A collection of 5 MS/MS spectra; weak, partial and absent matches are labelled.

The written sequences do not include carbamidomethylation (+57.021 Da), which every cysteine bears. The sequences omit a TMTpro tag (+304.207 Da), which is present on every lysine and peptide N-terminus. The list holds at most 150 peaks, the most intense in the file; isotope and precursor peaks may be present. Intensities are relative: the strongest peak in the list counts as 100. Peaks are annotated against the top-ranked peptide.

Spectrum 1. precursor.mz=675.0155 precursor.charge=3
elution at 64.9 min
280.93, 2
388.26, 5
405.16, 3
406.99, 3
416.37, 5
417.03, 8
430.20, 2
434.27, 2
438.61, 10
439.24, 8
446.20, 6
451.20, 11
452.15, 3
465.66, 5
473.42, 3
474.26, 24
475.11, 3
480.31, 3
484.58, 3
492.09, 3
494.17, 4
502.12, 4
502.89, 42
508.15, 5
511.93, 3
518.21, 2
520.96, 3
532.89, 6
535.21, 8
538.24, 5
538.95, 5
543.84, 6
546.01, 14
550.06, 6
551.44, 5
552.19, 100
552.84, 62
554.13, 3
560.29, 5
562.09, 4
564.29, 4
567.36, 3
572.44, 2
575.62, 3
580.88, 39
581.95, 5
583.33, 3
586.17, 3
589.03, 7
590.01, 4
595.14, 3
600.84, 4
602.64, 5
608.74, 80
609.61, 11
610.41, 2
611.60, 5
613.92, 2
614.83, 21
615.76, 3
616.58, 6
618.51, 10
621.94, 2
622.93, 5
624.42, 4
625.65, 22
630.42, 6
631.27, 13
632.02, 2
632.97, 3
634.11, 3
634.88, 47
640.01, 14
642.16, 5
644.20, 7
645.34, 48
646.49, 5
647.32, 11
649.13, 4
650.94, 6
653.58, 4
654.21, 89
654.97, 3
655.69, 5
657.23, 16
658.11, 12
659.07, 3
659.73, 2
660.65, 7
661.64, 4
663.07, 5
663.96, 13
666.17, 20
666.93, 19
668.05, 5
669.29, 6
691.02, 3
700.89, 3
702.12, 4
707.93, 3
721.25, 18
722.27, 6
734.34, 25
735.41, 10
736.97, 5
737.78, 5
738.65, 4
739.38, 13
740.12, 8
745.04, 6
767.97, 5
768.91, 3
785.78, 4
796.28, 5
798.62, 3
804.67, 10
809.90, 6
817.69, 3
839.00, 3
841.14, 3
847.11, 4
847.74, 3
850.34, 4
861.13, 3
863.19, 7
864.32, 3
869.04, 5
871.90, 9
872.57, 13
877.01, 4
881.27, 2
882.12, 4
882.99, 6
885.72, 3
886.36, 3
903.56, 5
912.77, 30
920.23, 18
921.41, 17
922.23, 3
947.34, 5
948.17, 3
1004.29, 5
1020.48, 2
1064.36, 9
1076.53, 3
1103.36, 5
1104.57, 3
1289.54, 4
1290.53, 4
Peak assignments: 474.26 b7++ or b2-NH3, 502.89 b8++, 552.19 b9++, 580.88 b10++, 645.34 b11++, 734.34 y7, 735.41 y7 isotope, 871.90 b16++, 912.77 b17-H2O++, 920.23 y9, 1076.53 y11
Matches:
1. VSAENAAGVGEPSPATVY (fairly high)
Formula: C82[13C]7H140N20[15N]2O31; Species: Homo sapiens; Peptide ends: one end was not made by the enzyme

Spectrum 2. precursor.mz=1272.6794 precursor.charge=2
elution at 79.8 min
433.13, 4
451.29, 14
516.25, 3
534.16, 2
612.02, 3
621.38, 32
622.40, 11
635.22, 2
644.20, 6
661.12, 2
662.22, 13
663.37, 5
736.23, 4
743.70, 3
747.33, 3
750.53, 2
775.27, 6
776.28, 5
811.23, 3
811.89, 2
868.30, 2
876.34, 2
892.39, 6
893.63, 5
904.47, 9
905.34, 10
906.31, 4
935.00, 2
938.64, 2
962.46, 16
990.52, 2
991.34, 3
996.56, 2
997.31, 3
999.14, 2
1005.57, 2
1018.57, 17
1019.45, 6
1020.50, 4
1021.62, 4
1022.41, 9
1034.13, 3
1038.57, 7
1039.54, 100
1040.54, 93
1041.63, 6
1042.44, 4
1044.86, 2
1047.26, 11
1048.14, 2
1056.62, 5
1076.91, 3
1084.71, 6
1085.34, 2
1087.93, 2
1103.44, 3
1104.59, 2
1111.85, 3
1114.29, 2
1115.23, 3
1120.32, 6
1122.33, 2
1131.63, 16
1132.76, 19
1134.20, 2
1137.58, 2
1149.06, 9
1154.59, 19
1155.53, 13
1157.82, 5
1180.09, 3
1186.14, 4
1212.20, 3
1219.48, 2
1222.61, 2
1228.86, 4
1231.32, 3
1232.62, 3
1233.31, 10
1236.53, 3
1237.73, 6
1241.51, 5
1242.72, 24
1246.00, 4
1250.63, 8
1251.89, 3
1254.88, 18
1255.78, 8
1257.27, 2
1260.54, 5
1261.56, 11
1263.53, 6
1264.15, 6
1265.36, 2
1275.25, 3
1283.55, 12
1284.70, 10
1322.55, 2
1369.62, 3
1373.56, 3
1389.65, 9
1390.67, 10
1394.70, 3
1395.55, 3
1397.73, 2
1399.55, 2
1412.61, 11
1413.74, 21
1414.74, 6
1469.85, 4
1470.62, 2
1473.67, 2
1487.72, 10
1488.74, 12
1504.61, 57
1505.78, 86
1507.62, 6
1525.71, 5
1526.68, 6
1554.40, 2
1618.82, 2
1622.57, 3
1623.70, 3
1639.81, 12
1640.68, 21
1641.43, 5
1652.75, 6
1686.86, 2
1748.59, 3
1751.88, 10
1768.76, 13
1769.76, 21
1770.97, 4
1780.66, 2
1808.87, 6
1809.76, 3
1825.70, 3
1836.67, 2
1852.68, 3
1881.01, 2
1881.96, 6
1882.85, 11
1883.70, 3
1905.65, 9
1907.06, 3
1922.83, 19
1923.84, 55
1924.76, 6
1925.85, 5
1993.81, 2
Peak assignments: 451.29 y1, 516.25 b3-H2O, 534.16 b3, 621.38 y3, 622.40 y3 isotope, 644.20 b4-H2O, 662.22 b4, 663.37 b4 isotope, 736.23 y4, 747.33 a5, 775.27 b5, 892.39 y5, 904.47 b6, 962.46 b14++, 1022.41 y6-NH3, 1039.54 y6, 1132.76 b8, 1137.58 y7-NH3, 1154.59 y7, 1155.53 y7 isotope, 1261.56 b9, 1283.55 y8, 1284.70 y8 isotope, 1373.56 b10-NH3, 1390.67 b10, 1394.70 y9-H2O, 1412.61 y9, 1487.72 b11-H2O, 1488.74 b11-NH3, 1505.78 b11, 1525.71 y10, 1623.70 y11-NH3, 1640.68 y11, 1652.75 b12, 1751.88 y12-H2O, 1769.76 y12, 1808.87 b13, 1809.76 b13 isotope, 1882.85 y13, 1883.70 y13 isotope, 1905.65 b14-H2O, 1923.84 b14, 1924.76 b14 isotope
Matches:
1. AGTQIEN[+0.9840]IEEDFRDGLK (low)
2. AGTQ[+0.9840]IENIEEDFRDGLK (very low)
These differ only in where the modification sits.

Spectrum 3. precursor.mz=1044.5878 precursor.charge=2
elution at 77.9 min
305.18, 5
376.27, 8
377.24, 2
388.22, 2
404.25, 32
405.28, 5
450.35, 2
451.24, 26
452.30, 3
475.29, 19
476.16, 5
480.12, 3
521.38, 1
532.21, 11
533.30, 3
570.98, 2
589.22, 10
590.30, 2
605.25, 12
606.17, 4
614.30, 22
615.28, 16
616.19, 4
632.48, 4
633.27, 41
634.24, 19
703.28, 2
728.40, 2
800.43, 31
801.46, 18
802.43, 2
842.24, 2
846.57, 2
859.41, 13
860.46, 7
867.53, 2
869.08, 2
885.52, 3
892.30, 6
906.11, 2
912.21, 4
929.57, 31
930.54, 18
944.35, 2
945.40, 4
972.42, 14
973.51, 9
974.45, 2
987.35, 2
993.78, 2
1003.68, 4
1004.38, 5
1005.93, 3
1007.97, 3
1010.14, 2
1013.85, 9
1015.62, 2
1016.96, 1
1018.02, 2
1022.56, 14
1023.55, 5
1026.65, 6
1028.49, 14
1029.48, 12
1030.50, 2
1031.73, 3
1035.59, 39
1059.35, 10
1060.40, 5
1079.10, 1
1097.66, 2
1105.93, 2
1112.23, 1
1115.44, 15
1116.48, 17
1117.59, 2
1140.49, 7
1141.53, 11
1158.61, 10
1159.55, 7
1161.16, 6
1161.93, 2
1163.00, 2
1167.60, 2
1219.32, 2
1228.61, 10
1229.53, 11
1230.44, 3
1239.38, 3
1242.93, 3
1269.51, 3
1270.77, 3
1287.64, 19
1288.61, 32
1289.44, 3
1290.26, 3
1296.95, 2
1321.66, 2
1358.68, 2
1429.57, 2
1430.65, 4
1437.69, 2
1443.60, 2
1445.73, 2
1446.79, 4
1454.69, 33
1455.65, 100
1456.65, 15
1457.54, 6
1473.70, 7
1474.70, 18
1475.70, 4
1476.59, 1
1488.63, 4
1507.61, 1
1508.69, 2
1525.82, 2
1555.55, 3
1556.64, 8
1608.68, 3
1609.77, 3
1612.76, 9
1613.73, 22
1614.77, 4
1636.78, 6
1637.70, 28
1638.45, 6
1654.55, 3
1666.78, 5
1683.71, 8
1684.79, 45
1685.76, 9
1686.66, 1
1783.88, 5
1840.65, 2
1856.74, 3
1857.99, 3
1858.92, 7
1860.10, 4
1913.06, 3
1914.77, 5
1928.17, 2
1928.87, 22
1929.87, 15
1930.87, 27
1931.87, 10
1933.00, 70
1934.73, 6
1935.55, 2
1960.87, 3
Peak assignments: 376.27 a1, 404.25 b1, 405.28 b1 isotope, 451.24 y1, 452.30 y1 isotope, 475.29 b2, 476.16 b2 isotope, 532.21 b3, 533.30 b3 isotope, 605.25 a4, 614.30 y2, 633.27 b4, 634.24 b4 isotope, 800.43 y3, 801.46 y3 isotope, 859.41 b6, 860.46 b6 isotope, 929.57 y4, 930.54 y4 isotope, 972.42 b7, 973.51 b7 isotope, 1028.49 y5, 1115.44 y6, 1158.61 b9, 1159.55 b9 isotope, 1228.61 y7, 1287.64 b10, 1437.69 y9-NH3, 1454.69 y9, 1455.65 b11-H2O, 1456.65 b11-H2O isotope, 1473.70 b11, 1612.76 y11, 1636.78 b12, 1666.78 y12-NH3, 1683.71 y12
Matches:
1. VAGTPELSVEWYK as its M+1 isotope (high)
Formula: C85[13C]14H153N17[15N]4O27; Species: Homo sapiens

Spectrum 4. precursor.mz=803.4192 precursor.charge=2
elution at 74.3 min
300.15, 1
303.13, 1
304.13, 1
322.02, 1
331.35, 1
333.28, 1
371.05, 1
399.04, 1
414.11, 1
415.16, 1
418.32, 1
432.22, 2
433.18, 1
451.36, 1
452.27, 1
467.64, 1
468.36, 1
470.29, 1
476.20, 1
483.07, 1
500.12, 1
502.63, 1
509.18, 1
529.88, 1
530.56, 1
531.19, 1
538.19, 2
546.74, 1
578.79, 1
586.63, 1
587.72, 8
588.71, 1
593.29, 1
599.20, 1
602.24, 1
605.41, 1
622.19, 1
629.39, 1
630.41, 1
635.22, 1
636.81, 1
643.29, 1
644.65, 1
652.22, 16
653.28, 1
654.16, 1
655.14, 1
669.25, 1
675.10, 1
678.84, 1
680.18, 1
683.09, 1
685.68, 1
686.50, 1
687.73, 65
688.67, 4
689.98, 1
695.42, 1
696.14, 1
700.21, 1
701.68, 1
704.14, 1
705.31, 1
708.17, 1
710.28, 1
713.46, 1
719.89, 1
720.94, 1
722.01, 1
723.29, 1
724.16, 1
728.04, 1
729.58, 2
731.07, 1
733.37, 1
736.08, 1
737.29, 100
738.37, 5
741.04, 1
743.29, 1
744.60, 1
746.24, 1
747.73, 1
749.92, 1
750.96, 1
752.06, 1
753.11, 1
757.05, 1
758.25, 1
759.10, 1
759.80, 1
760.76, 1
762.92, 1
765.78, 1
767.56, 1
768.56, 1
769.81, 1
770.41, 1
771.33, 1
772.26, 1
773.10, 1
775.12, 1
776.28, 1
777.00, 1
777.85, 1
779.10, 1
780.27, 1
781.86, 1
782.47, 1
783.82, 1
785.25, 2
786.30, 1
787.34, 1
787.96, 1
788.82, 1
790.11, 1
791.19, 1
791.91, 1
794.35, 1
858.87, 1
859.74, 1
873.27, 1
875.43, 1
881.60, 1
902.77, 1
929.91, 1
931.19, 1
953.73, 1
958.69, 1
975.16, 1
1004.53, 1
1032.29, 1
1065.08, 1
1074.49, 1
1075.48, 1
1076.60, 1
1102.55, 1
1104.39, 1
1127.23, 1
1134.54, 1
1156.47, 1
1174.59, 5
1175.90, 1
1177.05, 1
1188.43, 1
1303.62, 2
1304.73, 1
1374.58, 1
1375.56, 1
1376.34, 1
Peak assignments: 538.19 b7++, 1174.59 b8
Matches:
1. LQEAEEAVEAVN (fairly high)
Formula: C62[13C]7H113N15[15N]2O26; Species: Homo sapiens; Peptide ends: one end was not made by the enzyme

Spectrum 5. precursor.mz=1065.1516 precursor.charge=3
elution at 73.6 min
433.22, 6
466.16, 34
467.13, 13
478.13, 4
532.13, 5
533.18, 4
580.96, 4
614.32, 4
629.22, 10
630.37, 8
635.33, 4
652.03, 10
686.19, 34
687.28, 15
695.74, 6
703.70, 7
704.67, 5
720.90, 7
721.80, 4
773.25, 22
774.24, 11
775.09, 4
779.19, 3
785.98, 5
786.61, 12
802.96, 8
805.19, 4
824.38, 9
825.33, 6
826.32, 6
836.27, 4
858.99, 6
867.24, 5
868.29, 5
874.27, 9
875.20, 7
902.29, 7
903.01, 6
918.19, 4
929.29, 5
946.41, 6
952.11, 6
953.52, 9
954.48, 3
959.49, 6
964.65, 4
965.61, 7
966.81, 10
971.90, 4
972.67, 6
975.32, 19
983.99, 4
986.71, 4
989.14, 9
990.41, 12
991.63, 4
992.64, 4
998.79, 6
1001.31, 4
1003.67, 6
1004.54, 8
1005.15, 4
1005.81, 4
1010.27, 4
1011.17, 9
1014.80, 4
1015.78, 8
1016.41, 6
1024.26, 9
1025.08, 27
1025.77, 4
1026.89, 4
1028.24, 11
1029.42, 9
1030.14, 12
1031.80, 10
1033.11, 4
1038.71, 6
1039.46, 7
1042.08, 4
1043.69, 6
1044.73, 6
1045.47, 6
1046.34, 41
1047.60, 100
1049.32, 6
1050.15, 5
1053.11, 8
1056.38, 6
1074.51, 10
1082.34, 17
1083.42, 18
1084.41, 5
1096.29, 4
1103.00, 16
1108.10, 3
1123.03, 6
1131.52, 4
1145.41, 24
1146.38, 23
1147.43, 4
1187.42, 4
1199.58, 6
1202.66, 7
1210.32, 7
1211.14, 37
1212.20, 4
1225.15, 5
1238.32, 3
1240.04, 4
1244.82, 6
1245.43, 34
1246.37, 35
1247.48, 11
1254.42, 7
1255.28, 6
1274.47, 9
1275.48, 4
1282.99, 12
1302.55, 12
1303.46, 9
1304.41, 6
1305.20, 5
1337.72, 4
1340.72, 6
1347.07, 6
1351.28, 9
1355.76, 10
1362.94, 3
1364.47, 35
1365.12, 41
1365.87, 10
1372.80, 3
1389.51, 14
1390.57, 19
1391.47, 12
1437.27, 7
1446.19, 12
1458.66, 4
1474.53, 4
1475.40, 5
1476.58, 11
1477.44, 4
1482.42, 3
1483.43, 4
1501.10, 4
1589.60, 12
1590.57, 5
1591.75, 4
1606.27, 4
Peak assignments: 466.16 y3, 467.13 y3 isotope, 629.22 y4, 686.19 y5, 687.28 y5 isotope, 773.25 y6, 774.24 y6 isotope, 874.27 y7, 902.29 y16++, 975.32 b14++, 1025.08 b15++, 1046.34 y9, 1074.51 b16++, 1083.42 b6, 1084.41 b6 isotope, 1103.00 b17++, 1145.41 y10, 1211.14 b19++, 1245.43 b20-H2O++, 1246.37 b7, 1247.48 b7 isotope, 1282.99 b21++, 1364.47 b22++, 1390.57 b9, 1391.47 b9 isotope, 1446.19 b23++, 1474.53 y13
Matches:
1. Q[+0.9840]VYEEEYGSSLEDDVVGDTSGYYQR (medium)
2. QVYEEEYGSSLEDDVVGDTSGYYQR as its M+1 isotope (very low)
Species: Homo sapiens

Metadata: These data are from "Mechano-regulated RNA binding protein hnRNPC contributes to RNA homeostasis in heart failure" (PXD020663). Organism(s): Homo sapiens. Digestion enzyme: trypsin. Which instrument and fragmentation? Orbitrap Fusion Lumos and CID. The fragment scans are low resolution (about ±0.5 m/z).